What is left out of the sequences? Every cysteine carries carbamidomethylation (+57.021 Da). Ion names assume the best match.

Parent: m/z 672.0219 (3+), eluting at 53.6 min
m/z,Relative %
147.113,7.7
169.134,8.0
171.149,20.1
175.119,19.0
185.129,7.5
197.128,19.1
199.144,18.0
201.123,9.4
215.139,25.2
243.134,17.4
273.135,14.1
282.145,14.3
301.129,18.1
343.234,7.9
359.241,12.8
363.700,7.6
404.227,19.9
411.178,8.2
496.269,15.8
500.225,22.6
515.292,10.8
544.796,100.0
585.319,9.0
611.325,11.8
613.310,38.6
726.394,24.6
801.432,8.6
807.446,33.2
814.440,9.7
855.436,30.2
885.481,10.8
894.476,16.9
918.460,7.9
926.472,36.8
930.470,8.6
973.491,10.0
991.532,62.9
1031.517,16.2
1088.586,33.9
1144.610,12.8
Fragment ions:
175.119  y1
359.241  y3
611.325  y5
807.446  y7
404.227  y7++
894.476  y8
991.532  y9
496.269  y9++
1088.586  y10
544.796  y10++
301.129  b2
500.225  b4
613.310  b5
726.394  b6
363.700  b6++
855.436  b7
926.472  b8
411.178  b3-H2O
273.135  a2
169.134  internal PV-CO
185.129  internal AI
197.128  internal PV
215.139  internal LE-CO
243.134  internal LE
282.145  internal PPS
Possible sequences:
1) HYQAILEAPPSPVHDLAR	99%
Modifications: none | Formula: C91H140N26O26 | Precursor mass error: +0.3 ppm | Share of listed intensity explained: 79% | Bond coverage: 12 of 17 | Protein's organism: Myxococcus xanthus | Precursor neutral mass: 2013.044 Da | Order not shown by the fragments: H1-Y2, Q3-A4, P12-V13, H14-D15, L16-A17

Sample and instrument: The sample was prepared from Myxococcus xanthus DK 1622. Sample conditions: strain: DK1622 derivative. Protein digestion was performed with trypsin. The spectra were recorded on Q Exactive.